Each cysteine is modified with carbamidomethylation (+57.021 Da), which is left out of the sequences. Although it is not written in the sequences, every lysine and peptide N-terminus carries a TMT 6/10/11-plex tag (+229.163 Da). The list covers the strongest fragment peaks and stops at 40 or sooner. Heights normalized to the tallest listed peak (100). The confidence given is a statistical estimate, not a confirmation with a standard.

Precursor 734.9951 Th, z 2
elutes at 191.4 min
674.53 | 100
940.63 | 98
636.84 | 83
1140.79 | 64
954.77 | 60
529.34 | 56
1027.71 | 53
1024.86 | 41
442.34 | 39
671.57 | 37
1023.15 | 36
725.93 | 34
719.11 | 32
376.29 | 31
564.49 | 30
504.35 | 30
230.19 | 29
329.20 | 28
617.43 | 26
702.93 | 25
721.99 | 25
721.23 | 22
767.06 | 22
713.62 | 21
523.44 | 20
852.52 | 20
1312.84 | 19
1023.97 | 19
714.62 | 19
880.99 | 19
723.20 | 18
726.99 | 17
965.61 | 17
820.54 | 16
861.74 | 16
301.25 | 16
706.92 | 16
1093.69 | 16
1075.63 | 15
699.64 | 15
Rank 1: VLSPILLQK
Reliability: secure
Calculated mass: 1467.9794 Da; Precursor mass error: -2.6 ppm; Backbone bonds with an ion: 6 of 8; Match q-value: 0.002; Protein match: Peroxisomal ATPase PEX1 (Pex1, D3ZZB2); Position in protein: 518-526; Neutral mass: 1467.976 Da; Peptide ends: one end was not made by the enzyme; Order taken from the database: P4-L6
Peak assignments: 940.63: y6; 1140.79: y8; 529.34: b3; 1027.71: y7; 442.34: b2; 725.93: precursor-H2O++; 376.29: y1; 504.35: y2; 329.20: b1; 617.43: y3; 852.52: b6; 965.61: b7; 301.25: a1; 1093.69: b8; 1075.63: b8-H2O

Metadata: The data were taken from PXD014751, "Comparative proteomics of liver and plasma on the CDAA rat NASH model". The sample was taken from Rattus norvegicus. Conditions of this sample: strain: Han Wistar (RjHan:WI); time: 12 weeks on diet; diet: CDAA and CSAA animals mixed in one TMT plex. Proteins were subjected to digestion with trypsin. These are CID spectra acquired on Orbitrap Fusion Lumos. The fragment scans are low resolution (about ±0.5 m/z).